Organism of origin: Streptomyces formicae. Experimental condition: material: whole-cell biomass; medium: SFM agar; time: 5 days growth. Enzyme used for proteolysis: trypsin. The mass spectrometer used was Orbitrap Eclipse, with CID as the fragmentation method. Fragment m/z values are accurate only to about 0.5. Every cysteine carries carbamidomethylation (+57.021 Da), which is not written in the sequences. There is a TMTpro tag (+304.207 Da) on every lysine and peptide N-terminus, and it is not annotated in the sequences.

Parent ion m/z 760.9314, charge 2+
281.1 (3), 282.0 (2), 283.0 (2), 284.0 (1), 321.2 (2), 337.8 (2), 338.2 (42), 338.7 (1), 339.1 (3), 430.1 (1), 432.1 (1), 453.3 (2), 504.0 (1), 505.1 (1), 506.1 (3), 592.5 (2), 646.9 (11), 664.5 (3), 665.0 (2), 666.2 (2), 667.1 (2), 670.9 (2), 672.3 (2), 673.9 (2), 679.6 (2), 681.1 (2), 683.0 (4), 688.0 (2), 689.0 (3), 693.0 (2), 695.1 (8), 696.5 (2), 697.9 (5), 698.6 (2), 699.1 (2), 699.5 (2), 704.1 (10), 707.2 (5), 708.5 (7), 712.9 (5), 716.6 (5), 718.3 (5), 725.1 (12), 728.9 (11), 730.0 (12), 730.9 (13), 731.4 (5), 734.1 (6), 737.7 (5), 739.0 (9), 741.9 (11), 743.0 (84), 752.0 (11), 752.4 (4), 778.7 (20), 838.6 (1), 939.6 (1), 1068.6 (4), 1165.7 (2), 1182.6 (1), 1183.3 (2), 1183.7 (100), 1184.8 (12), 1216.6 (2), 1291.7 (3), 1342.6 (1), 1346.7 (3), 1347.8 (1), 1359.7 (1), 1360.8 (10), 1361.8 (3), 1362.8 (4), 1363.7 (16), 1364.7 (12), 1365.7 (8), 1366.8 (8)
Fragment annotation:
y2 +YR 338.2
b4 1068.6
b5 +D 1183.7
b6 +Y 1346.7
y2-NH3 321.2
parent-H2O++ 752.0
b5 iso1 1184.8
b6 iso1 1347.8
Peptide: TKTEDYR
Probability: 95%
Alternative assignments: -
Modifications: only the fixed ones
Theoretical neutral mass: 1519.8492 Da
Precursor error: -0.6 ppm
Intensity explained: 31%
Organism: Streptomyces formicae
Measured neutral mass: 1519.848 Da